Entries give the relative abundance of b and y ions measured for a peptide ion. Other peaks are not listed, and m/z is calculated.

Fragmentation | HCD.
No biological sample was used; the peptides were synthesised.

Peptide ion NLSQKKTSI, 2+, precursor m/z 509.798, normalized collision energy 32
mz[791.46]=100 y7
mz[228.13]=45 b2
mz[396.23]=42 y7^2
mz[452.78]=31 y8^2
mz[576.37]=26 y5
mz[219.13]=24 y2
mz[448.28]=23 y4
mz[704.43]=15 y6
mz[444.25]=10 b8^2
mz[699.41]=9 b6
mz[800.46]=9 b7
mz[132.10]=8 y1
mz[315.17]=6 b3
mz[320.18]=5 y3
mz[400.73]=4 b7^2
mz[904.55]=3 y8
mz[352.72]=2 y6^2
mz[443.22]=2 b4
mz[571.32]=2 b5
mz[887.49]=2 b8

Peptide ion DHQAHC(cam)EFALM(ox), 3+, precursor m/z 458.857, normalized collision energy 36
mz[166.05]=100 y1
mz[439.66]=100 b7^2
mz[513.20]=54 b8^2
mz[253.09]=32 b2
mz[375.14]=20 b6^2
mz[548.72]=18 b9^2
mz[381.15]=9 b3
mz[452.19]=9 b4
mz[589.25]=9 b5
mz[279.14]=8 y2
mz[878.32]=8 b7
mz[295.13]=5 b5^2
mz[1096.43]=5 b9
mz[1025.39]=4 b8
mz[749.28]=2 b6

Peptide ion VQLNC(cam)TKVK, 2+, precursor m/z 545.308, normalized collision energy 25
mz[862.48]=100 y7
mz[228.13]=60 b2
mz[495.77]=30 y8^2
mz[749.40]=25 y6
mz[431.74]=12 y7^2
mz[943.50]=12 b8
mz[147.11]=10 y1
mz[341.22]=8 b3
mz[635.35]=7 y5
mz[844.43]=6 b7
mz[246.18]=4 y2
mz[475.32]=2 y4

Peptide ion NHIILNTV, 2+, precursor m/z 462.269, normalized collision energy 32
mz[365.19]=100 b3
mz[478.28]=90 b4
mz[252.11]=88 b2
mz[591.36]=45 b5
mz[118.09]=34 y1
mz[219.13]=33 y2
mz[705.40]=27 b6
mz[110.07]=13 imm. H
mz[403.73]=5 b7^2
mz[806.45]=5 b7

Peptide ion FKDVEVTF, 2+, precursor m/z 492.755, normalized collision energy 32
mz[166.09]=100 y1
mz[267.13]=58 y2
mz[619.31]=19 b5
mz[718.38]=19 b6
mz[391.20]=11 b3
mz[490.27]=9 b4
mz[819.42]=9 b7
mz[276.17]=8 b2
mz[410.22]=5 b7^2

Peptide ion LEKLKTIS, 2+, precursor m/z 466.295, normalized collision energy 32
mz[689.46]=100 y6
mz[713.46]=60 b6
mz[243.13]=59 b2
mz[448.28]=43 y4
mz[561.36]=37 y5
mz[818.50]=35 y7
mz[371.23]=31 b3
mz[484.31]=28 b4
mz[345.23]=27 y6^2
mz[106.05]=24 y1
mz[413.77]=23 b7^2
mz[357.23]=17 b6^2
mz[612.41]=14 b5
mz[219.13]=13 y2
mz[409.75]=13 y7^2
mz[826.54]=3 b7